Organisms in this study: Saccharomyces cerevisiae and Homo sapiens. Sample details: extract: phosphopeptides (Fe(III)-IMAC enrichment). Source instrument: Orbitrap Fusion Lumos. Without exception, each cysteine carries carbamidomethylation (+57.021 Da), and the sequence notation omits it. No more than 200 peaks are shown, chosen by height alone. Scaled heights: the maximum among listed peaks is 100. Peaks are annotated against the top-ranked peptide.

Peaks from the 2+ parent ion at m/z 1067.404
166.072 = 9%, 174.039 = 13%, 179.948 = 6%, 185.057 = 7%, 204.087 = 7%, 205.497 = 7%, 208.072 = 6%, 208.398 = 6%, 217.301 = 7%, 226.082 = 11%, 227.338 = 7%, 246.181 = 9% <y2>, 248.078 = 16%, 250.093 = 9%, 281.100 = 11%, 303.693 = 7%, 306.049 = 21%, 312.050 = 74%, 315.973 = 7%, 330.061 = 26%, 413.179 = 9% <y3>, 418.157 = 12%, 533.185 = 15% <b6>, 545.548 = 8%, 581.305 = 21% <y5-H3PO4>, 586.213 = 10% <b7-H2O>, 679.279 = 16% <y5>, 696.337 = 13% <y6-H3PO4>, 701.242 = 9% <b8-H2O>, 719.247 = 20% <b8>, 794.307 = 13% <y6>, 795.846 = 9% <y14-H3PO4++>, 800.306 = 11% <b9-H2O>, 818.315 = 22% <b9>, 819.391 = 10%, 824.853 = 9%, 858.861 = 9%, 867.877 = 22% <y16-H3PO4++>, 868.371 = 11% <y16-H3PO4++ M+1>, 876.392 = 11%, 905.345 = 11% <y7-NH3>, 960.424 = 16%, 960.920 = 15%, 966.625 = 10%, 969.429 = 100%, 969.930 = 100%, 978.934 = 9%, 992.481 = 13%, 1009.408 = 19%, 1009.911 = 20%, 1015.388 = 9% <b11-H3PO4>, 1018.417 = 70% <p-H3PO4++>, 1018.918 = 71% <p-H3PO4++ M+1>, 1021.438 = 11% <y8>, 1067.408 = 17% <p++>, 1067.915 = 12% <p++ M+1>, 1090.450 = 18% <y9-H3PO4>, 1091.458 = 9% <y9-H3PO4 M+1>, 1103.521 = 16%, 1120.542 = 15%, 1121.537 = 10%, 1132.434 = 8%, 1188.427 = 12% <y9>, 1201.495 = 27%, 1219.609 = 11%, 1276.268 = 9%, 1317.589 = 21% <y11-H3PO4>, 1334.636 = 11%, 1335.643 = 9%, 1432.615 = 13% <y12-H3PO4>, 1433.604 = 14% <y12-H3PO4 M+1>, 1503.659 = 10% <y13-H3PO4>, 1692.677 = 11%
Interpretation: GEDSGSADVQS(ph)VQDHES(ph)VK - 99%
Modifications: phosphorylation on S11 and phosphorylation on S17; Calculated mass: 2132.7937 Da; Matched intensity: 41%; Backbone bonds with an ion: 9 of 18; Observed mass: 2132.793 Da; Stretches of unproven order: G1-S6, A7-D8, V12-Q13, H15-E16, V18-K19